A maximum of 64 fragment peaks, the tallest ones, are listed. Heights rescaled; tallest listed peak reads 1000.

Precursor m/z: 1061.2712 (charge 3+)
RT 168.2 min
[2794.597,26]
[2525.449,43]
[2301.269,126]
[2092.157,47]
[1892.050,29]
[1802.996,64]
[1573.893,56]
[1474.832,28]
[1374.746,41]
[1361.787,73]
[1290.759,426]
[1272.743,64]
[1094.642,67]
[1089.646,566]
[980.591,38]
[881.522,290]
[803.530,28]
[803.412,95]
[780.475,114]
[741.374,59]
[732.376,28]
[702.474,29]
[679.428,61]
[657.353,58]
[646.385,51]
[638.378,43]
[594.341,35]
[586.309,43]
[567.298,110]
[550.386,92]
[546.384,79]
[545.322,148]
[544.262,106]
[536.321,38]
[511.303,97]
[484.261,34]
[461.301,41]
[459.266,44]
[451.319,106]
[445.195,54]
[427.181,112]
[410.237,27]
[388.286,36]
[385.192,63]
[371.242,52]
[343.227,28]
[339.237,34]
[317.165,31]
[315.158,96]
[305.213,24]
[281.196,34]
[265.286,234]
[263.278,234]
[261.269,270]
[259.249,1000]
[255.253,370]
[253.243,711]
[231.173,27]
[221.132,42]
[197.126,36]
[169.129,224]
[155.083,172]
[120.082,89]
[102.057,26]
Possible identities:
- [TMTpro]-VETGVLK[Acetyl]PGM[Oxidation]VVTFAPVNVTTEVK[TMTpro]: very weak, 35%
- another sequence or form: moderate, 65%
Observed mass: 3180.792 Da
Fragment annotation: [(120.082, "immonium F"), (305.213, "cleaved tag"), (410.237, "internal-PVNV"), (451.319, "y(1)"), (550.386, "y(2)"), (679.428, "y(3)"), (780.475, "y(4)"), (881.522, "y(5)"), (980.591, "y(6)"), (1094.642, "y(7)"), (1272.743, "y(9)-H2O"), (1290.759, "y(9)"), (1361.787, "y(10)"), (1374.746, "b(10)"), (1802.996, "b(14)-H2O"), (1892.050, "b(15)"), (2301.269, "b(19)")]

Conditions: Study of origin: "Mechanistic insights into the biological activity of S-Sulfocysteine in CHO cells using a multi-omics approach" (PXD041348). The biological material was derived from Cricetulus griseus. The proteins were cleaved with trypsin. MS instrument: timsTOF Pro.